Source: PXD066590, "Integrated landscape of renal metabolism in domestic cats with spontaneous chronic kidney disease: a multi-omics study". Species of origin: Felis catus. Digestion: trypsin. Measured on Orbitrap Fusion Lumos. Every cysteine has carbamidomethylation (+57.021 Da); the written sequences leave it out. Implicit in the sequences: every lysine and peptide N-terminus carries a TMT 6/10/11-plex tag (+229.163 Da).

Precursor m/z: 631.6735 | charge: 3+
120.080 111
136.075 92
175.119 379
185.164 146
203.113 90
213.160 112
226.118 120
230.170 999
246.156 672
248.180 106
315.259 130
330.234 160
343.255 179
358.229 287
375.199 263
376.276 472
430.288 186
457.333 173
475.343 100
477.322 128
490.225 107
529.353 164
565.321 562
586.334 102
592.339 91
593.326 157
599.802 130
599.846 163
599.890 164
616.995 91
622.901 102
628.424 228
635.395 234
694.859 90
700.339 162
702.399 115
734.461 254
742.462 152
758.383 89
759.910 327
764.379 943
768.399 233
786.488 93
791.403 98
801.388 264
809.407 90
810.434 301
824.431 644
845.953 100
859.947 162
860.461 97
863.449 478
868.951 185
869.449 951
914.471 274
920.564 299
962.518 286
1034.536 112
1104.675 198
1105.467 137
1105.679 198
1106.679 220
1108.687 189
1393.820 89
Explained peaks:
175.119: y1
246.156: y2
375.199: y3
490.225: y4
565.321: y10^2+
694.859: y13^2+
768.399: y14^2+
358.229: b1
592.339: b3
764.379: b5
863.449: b6
962.518: b7
702.399: b11^2+
759.910: b12^2+
824.431: b13^2+
859.947: b14^2+
700.339: y6-NH3
801.388: y7-NH3
914.471: y8-NH3
330.234: a1
185.164: internal VL-CO
213.160: internal VL
120.080: imm F
230.170: intact tag
Call: QFSGDVVLTARDEAR
Conf.: 99%
Modifications: only the fixed ones; Intensity explained: 52%; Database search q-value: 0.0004; Observed mass: 1891.999 Da; Order not fixed by the main ion series: G4-D5, L8-R11